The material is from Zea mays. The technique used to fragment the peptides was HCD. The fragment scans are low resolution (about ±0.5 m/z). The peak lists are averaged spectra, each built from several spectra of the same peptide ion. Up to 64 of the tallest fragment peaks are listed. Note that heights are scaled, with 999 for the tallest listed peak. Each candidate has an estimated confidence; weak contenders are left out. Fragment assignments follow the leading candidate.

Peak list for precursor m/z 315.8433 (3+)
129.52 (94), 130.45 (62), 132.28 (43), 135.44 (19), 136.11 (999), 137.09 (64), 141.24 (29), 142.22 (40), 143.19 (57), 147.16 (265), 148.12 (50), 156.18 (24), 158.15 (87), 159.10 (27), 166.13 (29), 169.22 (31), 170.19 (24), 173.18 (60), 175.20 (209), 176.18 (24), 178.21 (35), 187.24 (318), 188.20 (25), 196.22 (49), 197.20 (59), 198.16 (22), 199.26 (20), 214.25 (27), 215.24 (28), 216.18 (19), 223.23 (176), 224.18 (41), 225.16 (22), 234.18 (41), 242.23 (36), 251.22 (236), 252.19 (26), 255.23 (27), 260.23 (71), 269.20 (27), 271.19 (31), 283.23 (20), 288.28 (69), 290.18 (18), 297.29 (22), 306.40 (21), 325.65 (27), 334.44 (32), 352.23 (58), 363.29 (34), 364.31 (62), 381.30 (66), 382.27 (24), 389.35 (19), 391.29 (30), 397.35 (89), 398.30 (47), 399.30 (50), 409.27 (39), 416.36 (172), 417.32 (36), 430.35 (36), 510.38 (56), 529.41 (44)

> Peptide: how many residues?
A total of 9 residues.

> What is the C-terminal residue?
K = lysine.

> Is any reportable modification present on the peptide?
No modification to report.

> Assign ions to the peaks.
147.16 y1 +K, 397.35 y3 +HI, 510.38 y4 +L, 136.11 Y immonium

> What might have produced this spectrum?
YGGGTLHIK [99%]

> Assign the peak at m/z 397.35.
You are looking at y3 at m/z 397.35, which corresponds to the last 3 residues (HIK), charge 1+.

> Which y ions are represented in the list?
y1, y3 and y4.

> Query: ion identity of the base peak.
m/z 136.11 = Y immonium; the immonium ion of tyrosine.